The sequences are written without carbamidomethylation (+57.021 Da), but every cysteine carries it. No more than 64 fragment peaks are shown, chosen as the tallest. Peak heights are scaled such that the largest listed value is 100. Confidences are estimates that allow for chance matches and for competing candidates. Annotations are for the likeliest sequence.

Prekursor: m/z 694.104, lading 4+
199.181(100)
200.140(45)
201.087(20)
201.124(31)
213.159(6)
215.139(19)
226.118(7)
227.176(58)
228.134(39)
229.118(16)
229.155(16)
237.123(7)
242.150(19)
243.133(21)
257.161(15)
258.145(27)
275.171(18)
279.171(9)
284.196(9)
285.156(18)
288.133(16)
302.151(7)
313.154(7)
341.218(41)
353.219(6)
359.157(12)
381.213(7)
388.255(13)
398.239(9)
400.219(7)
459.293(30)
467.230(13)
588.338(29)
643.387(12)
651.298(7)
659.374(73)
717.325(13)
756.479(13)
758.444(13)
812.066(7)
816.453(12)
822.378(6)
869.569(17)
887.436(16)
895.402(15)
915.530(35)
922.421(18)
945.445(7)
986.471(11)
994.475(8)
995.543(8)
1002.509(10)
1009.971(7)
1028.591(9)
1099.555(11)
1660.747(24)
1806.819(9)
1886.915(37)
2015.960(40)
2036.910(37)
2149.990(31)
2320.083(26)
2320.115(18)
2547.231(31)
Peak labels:
275.171	y2
388.255	y3
459.293	y4
588.338	y5
659.374	y6
758.444	y7
1002.509	y9
1806.819	y16
2036.910	y18
2149.990	y19
2320.083	y21
2547.231	y23
887.436	y24^3
227.176	b2
341.218	b3
1886.915	b17
2015.960	b18
257.161	y2-H2O
258.145	y2-NH3
895.402	y16-NH3^2
199.181	a2
200.140	internal LN-CO
201.087	internal AE
201.124	internal EV-CO
215.139	internal IT
228.134	internal LN
229.118	internal EV
242.150	internal LQ
284.196	internal LGL
285.156	internal NLG
398.239	internal LNLG
Best match: LLNLGLITESQAHTLEDEVAEALQK with a calcium ion in place of two protons (+37.947 Da); the site is not settled, 90%
Source protein: Secretogranin-3 (Scg3, P47867)
Residues: 178-202

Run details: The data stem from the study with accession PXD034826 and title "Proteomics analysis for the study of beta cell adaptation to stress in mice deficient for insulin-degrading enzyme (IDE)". The specimen is from Mus musculus. Proteins were proteolysed with trypsin. Spectra were acquired on timsTOF. Where isotope peaks gave a fragment's charge, it was converted to its singly charged m/z.